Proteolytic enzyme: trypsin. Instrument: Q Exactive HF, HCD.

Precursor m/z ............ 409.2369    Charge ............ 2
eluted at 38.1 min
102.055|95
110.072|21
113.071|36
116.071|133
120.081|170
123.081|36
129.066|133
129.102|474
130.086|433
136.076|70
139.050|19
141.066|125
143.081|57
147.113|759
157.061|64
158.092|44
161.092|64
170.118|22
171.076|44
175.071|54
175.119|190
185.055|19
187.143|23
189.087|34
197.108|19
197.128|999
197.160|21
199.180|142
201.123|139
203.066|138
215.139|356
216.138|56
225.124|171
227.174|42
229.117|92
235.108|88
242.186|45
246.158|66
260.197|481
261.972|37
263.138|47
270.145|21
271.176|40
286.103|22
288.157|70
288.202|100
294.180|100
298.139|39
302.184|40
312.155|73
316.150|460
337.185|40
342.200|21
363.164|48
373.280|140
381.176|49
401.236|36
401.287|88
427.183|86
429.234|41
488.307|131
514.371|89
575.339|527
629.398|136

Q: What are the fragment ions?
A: a1 (102.055) | y1-H2O (129.102) | y1-NH3 (130.086) | y1 (147.113) | a2 (215.139) | b2-H2O (225.124) | y2-H2O (242.186) | y2 (260.197) | internal-LSD-H2O (298.139) | b3-H2O (312.155) | internal-LSD (316.150) | internal-DII (342.200) | y3 (373.280) | b4-H2O (427.183) | internal-LSDI (429.234) | y4 (488.307) | y5 (575.339)

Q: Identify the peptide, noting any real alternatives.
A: ELSDIIK
P(correct): 0.99

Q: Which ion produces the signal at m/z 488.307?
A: What appears at m/z 488.307 is y4, namely the last 4 residues (DIIK), charge 1+.

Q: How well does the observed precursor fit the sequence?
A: The computed m/z is 409.2369; the error is therefore 0.0 ppm.

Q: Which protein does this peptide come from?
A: Aspartate aminotransferase (PTTT1_LOCUS37466, A0A8J9X9Q8), residues 127 to 133.